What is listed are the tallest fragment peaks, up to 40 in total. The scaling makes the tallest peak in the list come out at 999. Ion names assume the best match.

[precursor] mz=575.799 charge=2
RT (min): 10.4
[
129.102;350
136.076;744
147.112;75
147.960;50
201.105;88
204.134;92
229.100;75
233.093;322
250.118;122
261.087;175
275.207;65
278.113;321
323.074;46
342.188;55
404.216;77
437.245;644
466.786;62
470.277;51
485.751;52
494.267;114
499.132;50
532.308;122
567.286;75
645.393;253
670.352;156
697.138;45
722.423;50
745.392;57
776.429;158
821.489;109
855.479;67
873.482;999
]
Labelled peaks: 147.112 y1+, 204.134 y2+, 404.216 y4+, 532.308 y5+, 645.393 y6+, 776.429 y7+, 873.482 y8+, 437.245 y8++, 494.267 y9++, 278.113 b2+, 129.102 y1-H2O+, 855.479 y8-H2O+, 485.751 y9-NH3++, 261.087 b2-NH3+, 250.118 a2+, 567.286 p-NH3++, 201.105 int(PM-CO), 229.100 int(PM), 470.277 int(PMLK), 136.076 immonium Y
ID: YNPMLKAEGK [very high]
Modified residues: none
Molecular formula: C51H83N13O15S
Calculated monoisotopic mass: 1149.5852 Da
Matched intensity: 81%
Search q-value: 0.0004
Source protein: Pyruvate:ferredoxin oxidoreductase (nifJ, A0A4P9C5U9)
Residues: 1107-1116

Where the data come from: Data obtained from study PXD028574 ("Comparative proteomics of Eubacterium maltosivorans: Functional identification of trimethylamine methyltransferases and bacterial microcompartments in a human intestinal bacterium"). Organism: Eubacterium maltosivorans. Sample conditions: material: cells; medium: basal medium with 2.5 g/L peptone and 2.5 g/L yeast extract; treatment: betaine; dose: 20 mM; time: late exponential phase. The proteins were cleaved with trypsin. The spectra come from Orbitrap Exploris 480, and fragmentation was by HCD.